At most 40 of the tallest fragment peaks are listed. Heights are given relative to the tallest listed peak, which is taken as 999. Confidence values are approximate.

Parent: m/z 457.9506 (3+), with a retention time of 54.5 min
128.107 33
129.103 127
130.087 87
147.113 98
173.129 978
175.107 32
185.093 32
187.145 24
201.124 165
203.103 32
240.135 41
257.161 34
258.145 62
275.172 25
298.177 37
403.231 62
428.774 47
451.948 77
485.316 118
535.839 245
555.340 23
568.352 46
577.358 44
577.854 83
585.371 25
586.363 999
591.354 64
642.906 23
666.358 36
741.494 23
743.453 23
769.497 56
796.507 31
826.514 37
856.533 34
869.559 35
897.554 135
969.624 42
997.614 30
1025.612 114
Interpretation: SLTTLLRALGAQK (confident, 99%)
Modifications: none
Precursor mass error: +3.9 ppm
Explained intensity: 77%
Precursor neutral mass: 1370.830 Da
Ion assignments: 586.363 [y11^2] | 173.129 [a2] | 535.839 [y10^2] | 201.124 [b2] | 129.103 [y1-H2O] | 147.113 [y1] | 130.087 [y1-NH3] | 577.854 [y11-NH3^2] | 451.948 [p-H2O^3] | 403.231 [y4] | 258.145 [y2-NH3] | 577.358 [y11-H2O^2] | 257.161 [y2-H2O] | 856.533 [b8] | 185.093 [int. TT-H2O] | 175.107 [int. TT-CO] | 203.103 [int. TT] | 275.172 [y2] | 743.453 [y7] | 642.906 [y12^2]

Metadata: Organism: Homo sapiens. Digestion was done with trypsin. The peptide ions were fragmented by HCD.